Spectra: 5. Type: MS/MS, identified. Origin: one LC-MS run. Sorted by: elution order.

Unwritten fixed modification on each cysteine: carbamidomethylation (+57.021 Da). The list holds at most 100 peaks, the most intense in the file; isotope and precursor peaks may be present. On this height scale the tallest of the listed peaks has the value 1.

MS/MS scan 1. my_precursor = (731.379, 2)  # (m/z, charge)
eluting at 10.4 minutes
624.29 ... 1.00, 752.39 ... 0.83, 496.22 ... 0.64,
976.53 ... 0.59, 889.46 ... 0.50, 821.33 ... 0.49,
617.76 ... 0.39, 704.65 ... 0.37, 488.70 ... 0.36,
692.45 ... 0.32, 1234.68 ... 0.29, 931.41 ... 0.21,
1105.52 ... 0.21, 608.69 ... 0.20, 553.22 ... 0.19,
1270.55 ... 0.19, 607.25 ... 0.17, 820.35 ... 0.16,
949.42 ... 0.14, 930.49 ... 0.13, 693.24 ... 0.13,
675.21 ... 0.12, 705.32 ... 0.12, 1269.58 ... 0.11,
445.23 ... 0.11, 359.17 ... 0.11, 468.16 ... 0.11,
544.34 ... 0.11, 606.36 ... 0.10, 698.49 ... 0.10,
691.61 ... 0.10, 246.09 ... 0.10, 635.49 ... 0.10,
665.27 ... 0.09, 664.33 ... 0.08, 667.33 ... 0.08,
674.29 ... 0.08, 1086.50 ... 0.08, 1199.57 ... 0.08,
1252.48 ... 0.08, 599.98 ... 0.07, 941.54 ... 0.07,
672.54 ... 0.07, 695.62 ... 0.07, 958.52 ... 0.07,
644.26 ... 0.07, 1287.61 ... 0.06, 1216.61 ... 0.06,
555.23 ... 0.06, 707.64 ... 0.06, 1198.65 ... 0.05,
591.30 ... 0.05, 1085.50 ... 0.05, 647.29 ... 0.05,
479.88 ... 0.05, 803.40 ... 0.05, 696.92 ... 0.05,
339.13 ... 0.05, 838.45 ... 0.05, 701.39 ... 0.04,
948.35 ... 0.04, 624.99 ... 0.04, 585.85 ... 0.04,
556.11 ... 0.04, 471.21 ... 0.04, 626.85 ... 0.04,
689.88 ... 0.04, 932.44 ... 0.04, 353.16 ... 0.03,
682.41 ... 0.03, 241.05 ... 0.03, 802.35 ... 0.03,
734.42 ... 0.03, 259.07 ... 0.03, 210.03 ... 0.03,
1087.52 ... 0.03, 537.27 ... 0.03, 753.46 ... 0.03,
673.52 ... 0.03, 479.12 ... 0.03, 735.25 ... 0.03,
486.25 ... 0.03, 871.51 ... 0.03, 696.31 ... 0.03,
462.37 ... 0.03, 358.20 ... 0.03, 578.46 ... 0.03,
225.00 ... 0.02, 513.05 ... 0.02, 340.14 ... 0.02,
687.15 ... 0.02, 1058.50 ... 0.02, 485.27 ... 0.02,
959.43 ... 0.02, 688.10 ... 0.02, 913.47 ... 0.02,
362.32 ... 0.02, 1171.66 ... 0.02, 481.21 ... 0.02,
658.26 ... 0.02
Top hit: QVEESHKQHLAR, probability 99%
Peak identities: 210.03 b2-H2O | 246.09 y2 | 339.13 b3-H2O | 359.17 y3 | 445.23 y7 2+ | 468.16 b4-H2O | 486.25 b4 | 488.70 y8 2+ | 496.22 y4 | 544.34 y9-H2O 2+ | 553.22 y9 2+ | 555.23 b5-H2O | 606.36 y5-H2O | 607.25 y5-NH3 | 608.69 b10 2+ or y10-H2O 2+ | 617.76 y10 2+ | 624.29 y5 | 667.33 y11 2+ | 734.42 y6-H2O | 752.39 y6 | 753.46 y6 isotope | 820.35 b7-H2O | 821.33 b7-NH3 | 838.45 b7 | 889.46 y7 | 948.35 b8-H2O | 949.42 b8-NH3 | 958.52 y8-H2O | 976.53 y8 | 1085.50 b9-H2O | 1086.50 b9-NH3 | 1105.52 y9 | 1199.57 b10-NH3 | 1234.68 y10 | 1269.58 b11-H2O | 1270.55 b11-NH3 | 1287.61 b11

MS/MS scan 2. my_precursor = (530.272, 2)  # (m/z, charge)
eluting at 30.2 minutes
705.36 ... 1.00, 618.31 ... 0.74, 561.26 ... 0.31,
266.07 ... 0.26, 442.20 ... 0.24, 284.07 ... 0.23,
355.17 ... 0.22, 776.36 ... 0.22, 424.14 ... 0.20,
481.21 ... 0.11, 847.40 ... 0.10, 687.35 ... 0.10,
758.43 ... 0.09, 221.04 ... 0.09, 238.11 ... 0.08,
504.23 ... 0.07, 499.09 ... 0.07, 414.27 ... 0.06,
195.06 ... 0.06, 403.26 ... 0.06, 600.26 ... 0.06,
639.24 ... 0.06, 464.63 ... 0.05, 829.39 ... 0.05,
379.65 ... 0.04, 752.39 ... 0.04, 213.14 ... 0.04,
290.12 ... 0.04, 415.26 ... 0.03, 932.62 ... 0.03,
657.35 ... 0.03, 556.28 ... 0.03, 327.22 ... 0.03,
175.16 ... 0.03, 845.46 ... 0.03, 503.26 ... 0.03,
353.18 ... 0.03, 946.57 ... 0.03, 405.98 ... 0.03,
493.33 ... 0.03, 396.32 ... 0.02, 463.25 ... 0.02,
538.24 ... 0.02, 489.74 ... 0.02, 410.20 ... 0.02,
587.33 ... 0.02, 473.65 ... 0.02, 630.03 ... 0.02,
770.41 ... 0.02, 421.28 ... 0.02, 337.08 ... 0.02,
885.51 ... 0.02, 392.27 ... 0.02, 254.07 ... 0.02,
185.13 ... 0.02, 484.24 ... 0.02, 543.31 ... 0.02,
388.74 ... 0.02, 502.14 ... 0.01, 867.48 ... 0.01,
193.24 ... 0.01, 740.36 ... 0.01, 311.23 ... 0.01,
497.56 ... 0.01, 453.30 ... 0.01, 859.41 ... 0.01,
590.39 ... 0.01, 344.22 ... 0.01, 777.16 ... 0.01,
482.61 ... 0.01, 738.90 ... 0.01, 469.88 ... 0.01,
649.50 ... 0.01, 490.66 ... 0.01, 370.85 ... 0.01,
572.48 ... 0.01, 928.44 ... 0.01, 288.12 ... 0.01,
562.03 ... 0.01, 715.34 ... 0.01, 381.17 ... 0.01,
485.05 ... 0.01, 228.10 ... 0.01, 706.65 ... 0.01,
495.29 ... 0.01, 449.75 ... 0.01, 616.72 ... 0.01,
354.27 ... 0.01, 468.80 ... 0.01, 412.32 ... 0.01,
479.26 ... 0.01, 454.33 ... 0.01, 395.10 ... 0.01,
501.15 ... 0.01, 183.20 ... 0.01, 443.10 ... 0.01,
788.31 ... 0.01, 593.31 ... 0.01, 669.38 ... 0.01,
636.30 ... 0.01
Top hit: QILSNDVDR, probability 98%
Peak identities: 175.16 y1 | 290.12 y2 | 327.22 a3 | 353.18 y6 2+ | 355.17 b3 | 414.27 a4 | 424.14 b4-H2O | 442.20 b4 | 443.10 b4 isotope | 504.23 y4 | 538.24 b5-H2O | 556.28 b5 | 600.26 y5-H2O | 618.31 y5 | 687.35 y6-H2O | 705.36 y6 | 752.39 b7-H2O

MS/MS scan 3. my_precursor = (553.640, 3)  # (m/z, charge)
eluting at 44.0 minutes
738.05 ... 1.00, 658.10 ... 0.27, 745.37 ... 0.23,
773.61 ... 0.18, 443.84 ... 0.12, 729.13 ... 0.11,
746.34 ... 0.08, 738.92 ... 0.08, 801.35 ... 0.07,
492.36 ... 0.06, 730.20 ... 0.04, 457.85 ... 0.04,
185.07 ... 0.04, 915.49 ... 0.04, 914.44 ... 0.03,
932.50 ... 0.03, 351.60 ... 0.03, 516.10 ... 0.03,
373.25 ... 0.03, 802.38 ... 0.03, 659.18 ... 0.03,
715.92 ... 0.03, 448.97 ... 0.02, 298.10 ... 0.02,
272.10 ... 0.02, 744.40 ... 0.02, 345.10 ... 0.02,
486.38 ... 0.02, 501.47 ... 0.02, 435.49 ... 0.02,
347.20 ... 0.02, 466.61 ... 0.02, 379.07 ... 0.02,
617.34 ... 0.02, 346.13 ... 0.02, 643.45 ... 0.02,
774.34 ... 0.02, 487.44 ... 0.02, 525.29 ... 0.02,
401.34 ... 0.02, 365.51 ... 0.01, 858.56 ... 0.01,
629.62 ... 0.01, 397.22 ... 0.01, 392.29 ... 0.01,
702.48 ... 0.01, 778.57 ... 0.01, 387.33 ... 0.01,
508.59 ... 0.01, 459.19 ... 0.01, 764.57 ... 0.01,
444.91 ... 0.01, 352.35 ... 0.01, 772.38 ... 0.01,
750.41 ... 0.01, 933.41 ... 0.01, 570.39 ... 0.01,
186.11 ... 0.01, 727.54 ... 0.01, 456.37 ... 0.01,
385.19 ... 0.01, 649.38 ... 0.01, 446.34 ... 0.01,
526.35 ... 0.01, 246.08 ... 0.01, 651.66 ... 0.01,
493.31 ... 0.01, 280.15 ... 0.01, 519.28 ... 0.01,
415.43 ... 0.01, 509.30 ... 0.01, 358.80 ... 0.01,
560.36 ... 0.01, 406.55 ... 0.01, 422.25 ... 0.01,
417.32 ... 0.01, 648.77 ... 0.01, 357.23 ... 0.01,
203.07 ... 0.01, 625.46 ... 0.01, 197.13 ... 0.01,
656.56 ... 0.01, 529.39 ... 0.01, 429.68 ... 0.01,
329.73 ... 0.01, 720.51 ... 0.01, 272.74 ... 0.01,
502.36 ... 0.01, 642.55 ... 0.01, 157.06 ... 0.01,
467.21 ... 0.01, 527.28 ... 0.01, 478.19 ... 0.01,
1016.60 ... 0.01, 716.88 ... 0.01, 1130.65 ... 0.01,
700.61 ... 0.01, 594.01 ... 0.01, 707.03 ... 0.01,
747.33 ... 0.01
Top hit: LACGKLTGISDPVTVK, probability 99%
Peak identities: 185.07 b2 | 272.10 y5 2+ | 345.10 b3 | 457.85 b9 2+ | 516.10 y15 3+ | 658.10 y13 2+ | 729.13 y14-H2O 2+ | 738.05 y14 2+ | 744.40 b7 | 745.37 y7 | 746.34 y7 isotope | 773.61 y15 2+ | 801.35 b8 | 802.38 b8 isotope | 914.44 b9 | 915.49 y9

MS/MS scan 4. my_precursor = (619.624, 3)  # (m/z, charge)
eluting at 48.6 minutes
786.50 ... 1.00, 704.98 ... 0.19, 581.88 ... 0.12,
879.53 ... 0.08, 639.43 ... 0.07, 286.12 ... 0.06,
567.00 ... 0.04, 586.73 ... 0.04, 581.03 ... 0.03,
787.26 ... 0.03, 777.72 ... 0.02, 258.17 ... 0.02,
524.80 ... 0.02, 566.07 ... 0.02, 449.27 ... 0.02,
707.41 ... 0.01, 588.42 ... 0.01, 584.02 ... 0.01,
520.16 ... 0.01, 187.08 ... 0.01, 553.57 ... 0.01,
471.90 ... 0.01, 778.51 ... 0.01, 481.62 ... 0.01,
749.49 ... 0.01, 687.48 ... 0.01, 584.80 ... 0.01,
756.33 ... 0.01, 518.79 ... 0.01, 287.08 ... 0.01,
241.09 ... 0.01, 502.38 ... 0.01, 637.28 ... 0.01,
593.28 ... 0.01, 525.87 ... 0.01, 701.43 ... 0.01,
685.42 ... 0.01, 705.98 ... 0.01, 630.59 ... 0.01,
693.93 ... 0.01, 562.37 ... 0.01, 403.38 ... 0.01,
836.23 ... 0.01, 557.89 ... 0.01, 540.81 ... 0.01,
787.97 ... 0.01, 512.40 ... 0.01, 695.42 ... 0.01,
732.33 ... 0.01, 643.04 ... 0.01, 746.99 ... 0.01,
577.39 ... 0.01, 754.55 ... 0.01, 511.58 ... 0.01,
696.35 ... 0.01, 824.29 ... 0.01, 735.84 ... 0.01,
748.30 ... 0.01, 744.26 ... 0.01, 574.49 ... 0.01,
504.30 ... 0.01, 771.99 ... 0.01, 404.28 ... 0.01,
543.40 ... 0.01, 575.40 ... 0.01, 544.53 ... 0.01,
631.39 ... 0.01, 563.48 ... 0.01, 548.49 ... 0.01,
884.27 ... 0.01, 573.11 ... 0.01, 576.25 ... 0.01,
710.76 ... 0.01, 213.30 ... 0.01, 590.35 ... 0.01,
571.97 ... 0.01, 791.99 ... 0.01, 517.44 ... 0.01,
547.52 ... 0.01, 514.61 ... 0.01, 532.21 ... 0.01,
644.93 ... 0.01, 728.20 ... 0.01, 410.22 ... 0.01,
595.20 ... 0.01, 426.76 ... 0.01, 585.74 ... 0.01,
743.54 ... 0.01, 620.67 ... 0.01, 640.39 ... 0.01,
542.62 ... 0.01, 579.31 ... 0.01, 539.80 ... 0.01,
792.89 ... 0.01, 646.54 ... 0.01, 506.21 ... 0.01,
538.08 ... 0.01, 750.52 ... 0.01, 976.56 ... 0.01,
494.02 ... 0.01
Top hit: VWYMDGYHNNRFVR, probability 90%
Peak identities: 258.17 a2 | 286.12 b2 | 524.80 y12 3+ | 581.88 y9 2+ | 586.73 y13 3+ | 639.43 y10 2+ | 704.98 y11 2+ | 786.50 y12 2+ | 879.53 y13 2+

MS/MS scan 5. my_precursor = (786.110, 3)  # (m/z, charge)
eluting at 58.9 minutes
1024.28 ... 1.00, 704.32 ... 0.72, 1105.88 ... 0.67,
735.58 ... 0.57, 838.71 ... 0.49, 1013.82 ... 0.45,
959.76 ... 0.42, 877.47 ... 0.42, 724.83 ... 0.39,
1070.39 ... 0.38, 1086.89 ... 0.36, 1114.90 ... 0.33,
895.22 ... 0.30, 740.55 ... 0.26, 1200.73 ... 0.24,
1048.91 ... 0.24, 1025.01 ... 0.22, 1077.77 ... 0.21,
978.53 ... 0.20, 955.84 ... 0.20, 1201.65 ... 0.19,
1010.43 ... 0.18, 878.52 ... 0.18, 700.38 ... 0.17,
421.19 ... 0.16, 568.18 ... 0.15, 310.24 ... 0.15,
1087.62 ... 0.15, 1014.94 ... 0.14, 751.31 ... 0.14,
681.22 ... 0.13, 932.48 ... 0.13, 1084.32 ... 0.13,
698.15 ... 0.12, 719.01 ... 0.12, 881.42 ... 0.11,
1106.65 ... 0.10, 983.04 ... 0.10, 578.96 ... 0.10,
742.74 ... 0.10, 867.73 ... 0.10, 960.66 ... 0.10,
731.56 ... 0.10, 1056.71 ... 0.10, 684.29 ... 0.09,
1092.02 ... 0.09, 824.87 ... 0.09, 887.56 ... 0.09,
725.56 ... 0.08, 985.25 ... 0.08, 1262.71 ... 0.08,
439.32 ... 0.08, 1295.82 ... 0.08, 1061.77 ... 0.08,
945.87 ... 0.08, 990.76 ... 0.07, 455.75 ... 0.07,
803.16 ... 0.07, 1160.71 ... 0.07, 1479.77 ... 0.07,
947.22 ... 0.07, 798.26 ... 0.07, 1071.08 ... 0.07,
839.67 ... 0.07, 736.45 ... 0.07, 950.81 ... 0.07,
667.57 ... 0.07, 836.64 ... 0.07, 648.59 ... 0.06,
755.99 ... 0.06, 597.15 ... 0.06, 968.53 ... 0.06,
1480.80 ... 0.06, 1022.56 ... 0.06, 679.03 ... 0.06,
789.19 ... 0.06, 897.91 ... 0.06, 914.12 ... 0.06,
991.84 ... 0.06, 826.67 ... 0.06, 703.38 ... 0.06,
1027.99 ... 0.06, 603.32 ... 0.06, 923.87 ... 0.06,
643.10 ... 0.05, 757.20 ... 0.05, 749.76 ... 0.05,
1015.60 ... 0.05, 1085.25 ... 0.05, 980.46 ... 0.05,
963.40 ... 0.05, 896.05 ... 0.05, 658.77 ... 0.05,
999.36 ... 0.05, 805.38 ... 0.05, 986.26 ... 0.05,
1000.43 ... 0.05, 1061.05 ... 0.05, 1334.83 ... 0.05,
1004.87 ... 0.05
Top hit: AIKAKMDELRPLIPVLEEYK, probability 99%
Peak identities: 310.24 y2 | 421.19 y3-H2O | 568.18 y4 | 578.96 b10 2+ | 679.03 y11 2+ | 681.22 y5 | 684.29 b12 2+ | 724.83 y18 3+ | 731.56 b13-H2O 2+ or b19-H2O 3+ | 735.58 y12 2+ | 740.55 b13 2+ or b7-H2O | 789.19 b14 2+ | 838.71 b15 2+ | 877.47 y7 | 878.52 y7 isotope | 887.56 b8 | 895.22 b16 2+ | 959.76 b17 2+ | 1022.56 y17 2+ | 1024.28 b18 2+ | 1077.77 y18-H2O 2+ | 1086.89 y18 2+ | 1105.88 b19 2+ | 1200.73 y10 | 1201.65 y10 isotope | 1479.77 b13 | 1480.80 b13 isotope

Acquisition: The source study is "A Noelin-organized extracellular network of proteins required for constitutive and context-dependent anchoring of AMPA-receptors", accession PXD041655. Organisms in this study: Mus musculus and Rattus norvegicus. Sample details: method: Orbitrap Elite, nanoLC-MS/MS, CID top-10, positive; genotype: wild type; treatment: affinity purification with anti-His-tag antibody. Proteins were cut into peptides with trypsin. The data were collected using CID fragmentation. Expect fragment mass errors of up to 0.5 m/z.